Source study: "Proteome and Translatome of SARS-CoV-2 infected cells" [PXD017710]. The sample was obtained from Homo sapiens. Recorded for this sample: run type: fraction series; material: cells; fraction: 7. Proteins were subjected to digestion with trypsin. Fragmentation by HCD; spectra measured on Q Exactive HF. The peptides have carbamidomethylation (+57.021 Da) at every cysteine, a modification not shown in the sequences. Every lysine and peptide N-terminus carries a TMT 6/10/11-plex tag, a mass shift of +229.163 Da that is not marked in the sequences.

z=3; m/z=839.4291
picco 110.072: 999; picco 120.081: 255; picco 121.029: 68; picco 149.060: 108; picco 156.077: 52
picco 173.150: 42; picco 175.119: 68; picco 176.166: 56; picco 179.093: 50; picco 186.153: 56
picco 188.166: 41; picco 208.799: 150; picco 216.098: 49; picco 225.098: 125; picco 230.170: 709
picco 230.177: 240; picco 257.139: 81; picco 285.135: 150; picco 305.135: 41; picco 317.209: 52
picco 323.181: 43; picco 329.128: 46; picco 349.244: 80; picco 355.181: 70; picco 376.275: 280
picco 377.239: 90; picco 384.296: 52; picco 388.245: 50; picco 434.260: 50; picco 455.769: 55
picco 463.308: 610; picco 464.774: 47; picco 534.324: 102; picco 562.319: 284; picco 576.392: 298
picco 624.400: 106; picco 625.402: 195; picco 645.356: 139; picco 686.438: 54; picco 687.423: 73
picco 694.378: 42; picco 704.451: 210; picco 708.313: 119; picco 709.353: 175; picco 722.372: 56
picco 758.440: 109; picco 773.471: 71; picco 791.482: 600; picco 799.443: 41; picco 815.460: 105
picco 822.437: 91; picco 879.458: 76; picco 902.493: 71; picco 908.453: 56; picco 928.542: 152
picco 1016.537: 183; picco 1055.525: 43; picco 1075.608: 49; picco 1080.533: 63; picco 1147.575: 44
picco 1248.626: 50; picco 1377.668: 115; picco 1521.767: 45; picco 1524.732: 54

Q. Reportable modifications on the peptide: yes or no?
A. Yes. To be listed: oxidation on M4.

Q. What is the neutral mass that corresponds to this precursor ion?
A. The expression (m/z − 1.00728) × 3 evaluates to 2515.265 Da.

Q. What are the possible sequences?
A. FGQM[+15.9949]LGSNMTEFHSQISK
Assignment confidence: confident
Competing matches: n/a

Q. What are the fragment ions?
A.
m/z 110.072: immonium H
m/z 230.170: intact tag
m/z 463.308: y2+
m/z 791.482: y5+
m/z 576.392: y3+
m/z 562.319: b3+
m/z 376.275: y1+
m/z 120.081: immonium F
m/z 704.451: y4+
m/z 1016.537: b8-CH4SO+
m/z 709.353: b4+
m/z 928.542: y6+
m/z 285.135: internal FH
m/z 645.356: b4-CH4SO+
m/z 225.098: internal HS
m/z 1377.668: b11-CH4SO+
m/z 758.440: b5-CH4SO+
m/z 815.460: b6-CH4SO+
m/z 534.324: a3+
m/z 822.437: b5+
m/z 377.239: b1+
m/z 257.139: internal FH-CO
m/z 349.244: a1+
m/z 879.458: b6+
m/z 687.423: y4-NH3+
m/z 773.471: y5-H2O+
m/z 902.493: b7-CH4SO+
m/z 1080.533: b8+
m/z 455.769: y6-H2O++
m/z 686.438: y4-H2O+
m/z 1524.732: b12-CH4SO+
m/z 1248.626: b10-CH4SO+
m/z 434.260: b2+
m/z 216.098: internal SQ
m/z 1075.608: y7+
m/z 464.774: y6++
m/z 1147.575: b9-CH4SO+